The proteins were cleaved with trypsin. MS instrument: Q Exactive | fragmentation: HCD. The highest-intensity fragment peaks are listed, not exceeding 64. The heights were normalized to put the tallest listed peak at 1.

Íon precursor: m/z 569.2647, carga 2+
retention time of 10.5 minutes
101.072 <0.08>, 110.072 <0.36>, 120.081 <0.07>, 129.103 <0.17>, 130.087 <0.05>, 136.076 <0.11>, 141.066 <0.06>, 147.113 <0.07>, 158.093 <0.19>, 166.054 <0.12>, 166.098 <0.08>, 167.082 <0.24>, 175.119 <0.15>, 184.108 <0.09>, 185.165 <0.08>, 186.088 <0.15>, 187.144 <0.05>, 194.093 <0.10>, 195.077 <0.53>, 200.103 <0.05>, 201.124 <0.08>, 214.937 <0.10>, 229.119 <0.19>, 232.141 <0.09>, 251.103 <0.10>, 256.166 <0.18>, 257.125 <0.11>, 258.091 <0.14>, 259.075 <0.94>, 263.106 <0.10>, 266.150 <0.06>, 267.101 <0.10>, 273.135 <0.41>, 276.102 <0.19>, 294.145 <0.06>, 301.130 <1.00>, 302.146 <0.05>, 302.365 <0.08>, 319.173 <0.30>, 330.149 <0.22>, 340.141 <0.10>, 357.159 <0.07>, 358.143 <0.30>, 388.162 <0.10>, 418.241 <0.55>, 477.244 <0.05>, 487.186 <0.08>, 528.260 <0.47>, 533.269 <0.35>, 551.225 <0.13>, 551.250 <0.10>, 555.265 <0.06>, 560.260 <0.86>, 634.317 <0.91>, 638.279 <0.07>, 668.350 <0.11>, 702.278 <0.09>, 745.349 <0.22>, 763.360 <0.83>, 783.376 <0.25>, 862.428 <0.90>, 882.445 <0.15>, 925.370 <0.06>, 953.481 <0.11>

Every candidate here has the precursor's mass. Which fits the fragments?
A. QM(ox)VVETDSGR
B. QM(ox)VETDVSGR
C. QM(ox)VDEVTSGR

QM(ox)VETDVSGR, labeled B. Matched b and y ion counts: 6 for A, 9 for B and 6 for C.

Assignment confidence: 99%
Peak labels: 175.119 (y1 +R); 232.141 (y2 +G); 319.173 (y3 +S); 418.241 (y4 +V); 533.269 (y5 +D); 634.317 (y6 +T); 763.360 (y7 +E); 862.428 (y8 +V); 276.102 (b2 +QM(ox)); 158.093 (y1-NH3); 302.146 (y3-NH3); 745.349 (y7-H2O); 258.091 (b2-H2O); 259.075 (b2-NH3); 357.159 (b3-H2O); 358.143 (b3-NH3); 487.186 (b4-NH3); 702.278 (b6-H2O); 101.072 (a1); 560.260 (precursor-H2O++); 201.124 (internal VE-CO); 229.119 (internal VE)